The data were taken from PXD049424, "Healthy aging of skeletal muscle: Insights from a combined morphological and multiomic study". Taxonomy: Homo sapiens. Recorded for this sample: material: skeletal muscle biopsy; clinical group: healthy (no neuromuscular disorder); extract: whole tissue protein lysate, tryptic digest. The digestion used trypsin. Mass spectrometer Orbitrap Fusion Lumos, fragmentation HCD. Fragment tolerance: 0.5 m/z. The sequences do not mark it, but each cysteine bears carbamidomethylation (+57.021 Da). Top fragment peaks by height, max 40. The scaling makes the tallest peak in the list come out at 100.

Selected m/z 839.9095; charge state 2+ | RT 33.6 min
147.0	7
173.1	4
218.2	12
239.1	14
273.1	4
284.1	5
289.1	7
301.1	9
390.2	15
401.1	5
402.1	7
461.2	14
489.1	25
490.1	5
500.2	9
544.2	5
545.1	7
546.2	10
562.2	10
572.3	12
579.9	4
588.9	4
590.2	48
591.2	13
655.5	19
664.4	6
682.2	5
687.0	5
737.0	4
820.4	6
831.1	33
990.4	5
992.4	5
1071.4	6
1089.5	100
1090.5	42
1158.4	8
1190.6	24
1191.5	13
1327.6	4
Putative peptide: TSYHTPGDMVSITAAK
Reliability: 0.99
Competing matches: nothing close
Molecular formula: C72H115N19O25S
Theoretical neutral mass: 1677.8032 Da
Error: +0.7 ppm
Backbone bonds with an ion: 10 of 15
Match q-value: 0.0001
Organism: Homo sapiens
Neutral mass: 1677.804 Da
Residues whose order the peaks leave open: T1-Y3, G7-D8, V10-I12
Peak identities:
147.0: y(1)
218.2: y(2)
289.1: y(3)
390.2: y(4)
461.2: a(4)
489.1: b(4)
490.1: b(4) isotope
562.2: a(5)
572.3: y(6)-H2O or b(5)-H2O
590.2: b(5) or y(6)
655.5: y(13)-H2O++
664.4: y(13)++
820.4: y(8)
831.1: parent-H2O++
990.4: b(9)
992.4: y(10)
1089.5: y(11)
1090.5: y(11) isotope
1158.4: b(11)-H2O
1190.6: y(12)
1191.5: y(12) isotope
1327.6: y(13)